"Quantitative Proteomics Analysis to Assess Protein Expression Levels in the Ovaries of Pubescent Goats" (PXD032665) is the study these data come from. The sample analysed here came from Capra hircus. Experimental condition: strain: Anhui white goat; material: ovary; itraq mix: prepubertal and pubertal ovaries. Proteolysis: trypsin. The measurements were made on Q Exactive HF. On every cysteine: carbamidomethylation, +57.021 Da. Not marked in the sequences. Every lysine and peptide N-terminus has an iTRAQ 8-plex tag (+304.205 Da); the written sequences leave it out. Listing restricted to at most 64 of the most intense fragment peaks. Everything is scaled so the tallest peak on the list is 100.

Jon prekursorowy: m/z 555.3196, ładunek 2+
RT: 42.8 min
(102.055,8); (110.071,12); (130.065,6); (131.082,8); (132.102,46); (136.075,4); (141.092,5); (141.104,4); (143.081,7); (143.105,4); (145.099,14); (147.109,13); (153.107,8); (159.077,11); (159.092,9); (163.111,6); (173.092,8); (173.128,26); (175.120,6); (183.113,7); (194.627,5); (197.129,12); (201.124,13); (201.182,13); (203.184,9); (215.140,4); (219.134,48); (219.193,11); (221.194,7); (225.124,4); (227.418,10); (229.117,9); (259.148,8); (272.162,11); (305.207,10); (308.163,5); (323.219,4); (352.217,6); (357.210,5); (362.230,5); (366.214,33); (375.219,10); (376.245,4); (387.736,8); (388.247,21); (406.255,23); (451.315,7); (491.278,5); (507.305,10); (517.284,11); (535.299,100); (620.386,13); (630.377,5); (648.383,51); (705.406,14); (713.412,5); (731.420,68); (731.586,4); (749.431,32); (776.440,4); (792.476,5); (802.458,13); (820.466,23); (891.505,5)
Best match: TELTAASL (confidence 99%)
Cleavages seen: 7 of 7
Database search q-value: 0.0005
Organism: Capra hircus
Fragment assignments:
535.30: b2
731.42: b4-H2O
648.38: b3
219.13: y2
132.10: y1
749.43: b4
820.47: b5
406.26: b1
201.12: y2-H2O
802.46: b5-H2O
620.39: a3
197.13: internal LT-H2O
517.28: b2-H2O
159.08: internal AS
272.16: y3-H2O
507.31: a2
102.06: immonium E
173.09: internal TA
131.08: internal AS-CO
143.08: internal AA
630.38: b3-H2O
891.51: b6
792.48: a5
357.21: internal LTAA
215.14: internal LT